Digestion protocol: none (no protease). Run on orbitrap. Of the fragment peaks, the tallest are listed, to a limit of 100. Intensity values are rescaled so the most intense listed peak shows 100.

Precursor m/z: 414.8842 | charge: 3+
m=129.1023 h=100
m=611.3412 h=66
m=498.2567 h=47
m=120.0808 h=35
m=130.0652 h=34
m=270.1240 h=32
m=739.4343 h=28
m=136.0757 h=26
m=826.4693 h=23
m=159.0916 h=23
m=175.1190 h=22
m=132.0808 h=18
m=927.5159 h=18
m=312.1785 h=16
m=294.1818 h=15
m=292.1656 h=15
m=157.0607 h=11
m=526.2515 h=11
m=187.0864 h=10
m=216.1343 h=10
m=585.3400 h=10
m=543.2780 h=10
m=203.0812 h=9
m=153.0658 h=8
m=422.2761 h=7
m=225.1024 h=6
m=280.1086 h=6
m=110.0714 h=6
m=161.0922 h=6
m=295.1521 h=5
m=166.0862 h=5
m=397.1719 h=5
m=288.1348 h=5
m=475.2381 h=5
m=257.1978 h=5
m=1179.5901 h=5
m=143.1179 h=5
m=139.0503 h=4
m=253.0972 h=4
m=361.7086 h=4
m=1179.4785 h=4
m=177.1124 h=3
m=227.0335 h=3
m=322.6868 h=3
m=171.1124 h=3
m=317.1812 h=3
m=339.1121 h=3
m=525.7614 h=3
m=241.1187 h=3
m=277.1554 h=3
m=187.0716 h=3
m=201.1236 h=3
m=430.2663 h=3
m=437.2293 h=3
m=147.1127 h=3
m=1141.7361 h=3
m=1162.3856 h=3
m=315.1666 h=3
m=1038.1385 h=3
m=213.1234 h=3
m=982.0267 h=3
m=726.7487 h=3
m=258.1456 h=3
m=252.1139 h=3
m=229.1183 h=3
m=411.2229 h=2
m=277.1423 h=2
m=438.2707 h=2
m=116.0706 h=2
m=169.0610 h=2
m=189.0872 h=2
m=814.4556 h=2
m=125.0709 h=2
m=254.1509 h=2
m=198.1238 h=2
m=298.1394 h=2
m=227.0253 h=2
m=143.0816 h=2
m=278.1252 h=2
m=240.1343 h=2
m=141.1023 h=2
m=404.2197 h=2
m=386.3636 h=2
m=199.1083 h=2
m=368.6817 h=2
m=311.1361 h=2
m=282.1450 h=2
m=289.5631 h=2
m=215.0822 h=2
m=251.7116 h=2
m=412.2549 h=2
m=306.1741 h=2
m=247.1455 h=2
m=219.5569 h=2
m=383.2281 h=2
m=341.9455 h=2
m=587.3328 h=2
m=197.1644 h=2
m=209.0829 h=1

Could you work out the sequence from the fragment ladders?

Since the precursor at m/z 414.8842 has charge 3+, its neutral mass is 1241.631 Da.

y-ion ladder, read starting at the C-terminus, from H2O plus a proton (19.018):
y1 175.1190: +156.1012 = R
y2 312.1785: +137.0595 = H
y3 498.2567: +186.0782 = W
y4 611.3412: +113.0845 = L/I
y5 739.4343: +128.0931 = K
y6 826.4693: +87.0350 = S
y7 927.5159: +101.0466 = T
Whole peptide (MH+) minus the last y ion: 315.12 = a gap that may be E + W (this step gives no order)

Partial sequence: <315.12>TSKLWHR. Read L as L or I.

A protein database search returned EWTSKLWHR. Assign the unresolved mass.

EW accounts for the 315.12 gap (calc. 315.122).
Whole peptide: calculated 1241.631 Da, measured 1241.631.

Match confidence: very strong
Peak annotations: {"y1": 175.1190, "y2": 312.1785, "y3": 498.2567, "y4": 611.3412, "y4++": 306.1741, "y5": 739.4343, "y6": 826.4693, "y7": 927.5159, "y2-NH3": 295.1521, "y3-NH3++": 241.1187, "y5-NH3++": 361.7086, "b8-H2O++": 525.7614, "b8-NH3++": 526.2515, "a2": 288.1348, "int(TSK)": 317.1812, "int(TSKL)": 430.2663, "int(LWH)": 437.2293, "imm(H)": 110.0714, "imm(W)": 159.0916}